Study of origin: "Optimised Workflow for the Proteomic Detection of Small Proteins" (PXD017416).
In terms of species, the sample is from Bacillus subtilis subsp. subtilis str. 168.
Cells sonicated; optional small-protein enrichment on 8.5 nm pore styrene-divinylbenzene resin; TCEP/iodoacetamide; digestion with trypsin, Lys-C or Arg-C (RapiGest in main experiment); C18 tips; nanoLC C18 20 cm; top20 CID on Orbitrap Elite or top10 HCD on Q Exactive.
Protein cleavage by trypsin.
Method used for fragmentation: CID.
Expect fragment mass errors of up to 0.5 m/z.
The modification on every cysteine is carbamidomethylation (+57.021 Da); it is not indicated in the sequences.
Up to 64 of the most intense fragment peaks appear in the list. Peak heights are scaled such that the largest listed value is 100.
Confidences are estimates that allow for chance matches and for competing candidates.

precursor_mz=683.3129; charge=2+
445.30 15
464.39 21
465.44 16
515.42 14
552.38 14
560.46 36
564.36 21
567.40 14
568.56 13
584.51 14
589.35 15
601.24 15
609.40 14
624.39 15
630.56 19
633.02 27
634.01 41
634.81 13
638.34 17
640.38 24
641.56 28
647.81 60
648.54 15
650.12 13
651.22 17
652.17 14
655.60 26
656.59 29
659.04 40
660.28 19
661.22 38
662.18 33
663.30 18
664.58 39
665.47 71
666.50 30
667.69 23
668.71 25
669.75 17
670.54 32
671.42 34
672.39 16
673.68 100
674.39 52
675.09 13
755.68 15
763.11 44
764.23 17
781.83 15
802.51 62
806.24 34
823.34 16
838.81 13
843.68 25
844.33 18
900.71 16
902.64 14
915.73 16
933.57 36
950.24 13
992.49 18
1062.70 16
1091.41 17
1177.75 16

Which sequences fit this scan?
STDEMLEDAVQK (99%)

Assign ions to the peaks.
445.30,y4
560.46,y5 +D
802.51,y7 +LE
933.57,y8 +M
1062.70,y9 +E
1177.75,y10 +D
589.35,y10^2+
564.36,b5
806.24,b7 +LE
992.49,b9 +DA
1091.41,b10 +V
674.39,parent-H2O^2+